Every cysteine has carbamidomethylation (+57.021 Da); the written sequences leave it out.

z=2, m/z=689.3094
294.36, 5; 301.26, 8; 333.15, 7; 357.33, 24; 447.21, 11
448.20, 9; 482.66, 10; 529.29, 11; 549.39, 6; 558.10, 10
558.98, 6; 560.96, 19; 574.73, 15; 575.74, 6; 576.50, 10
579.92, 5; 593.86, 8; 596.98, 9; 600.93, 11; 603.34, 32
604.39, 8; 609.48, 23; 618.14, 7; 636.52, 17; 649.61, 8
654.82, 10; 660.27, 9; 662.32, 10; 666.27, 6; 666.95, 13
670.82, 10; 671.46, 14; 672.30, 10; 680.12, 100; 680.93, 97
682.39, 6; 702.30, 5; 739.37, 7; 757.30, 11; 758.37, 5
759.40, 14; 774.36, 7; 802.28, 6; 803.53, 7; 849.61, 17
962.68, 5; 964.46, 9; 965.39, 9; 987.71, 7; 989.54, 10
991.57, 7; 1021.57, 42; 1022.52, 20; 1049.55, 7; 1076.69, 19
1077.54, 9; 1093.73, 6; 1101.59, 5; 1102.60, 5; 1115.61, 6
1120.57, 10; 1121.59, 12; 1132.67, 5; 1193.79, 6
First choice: CPVGDCLENSVK [99%]
Formula: C55H92N16O21S2; Calculated mass: 1376.6064 Da; Precursor error: -1.6 ppm; Explained intensity: 40%; Backbone bonds with an ion: 9 of 11; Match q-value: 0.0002; Species: Eubacterium limosum
Peak labels:
parent-H2O 2+: 680.12
y9: 1021.57
b3: 357.33
y11 2+: 609.48
y9 isotope: 1022.52
y10 2+: 560.96
y7: 849.61
y6-H2O or b6-H2O: 671.46
y4: 447.21
b5: 529.29
y10: 1120.57
y5: 576.50
y8: 964.46
y3: 333.15
a7: 774.36
b7: 802.28
b10-NH3: 1115.61
b10: 1132.67

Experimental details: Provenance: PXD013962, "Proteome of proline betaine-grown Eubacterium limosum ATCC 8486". organism=Eubacterium limosum. Sample conditions: strain: ATCC 8486; material: cells; medium: defined medium with 50 mM proline betaine; treatment: growth substrate proline betaine. Enzyme: trypsin. For these measurements the instrument was Orbitrap Fusion. MS2 resolution: low (0.5 m/z tolerance).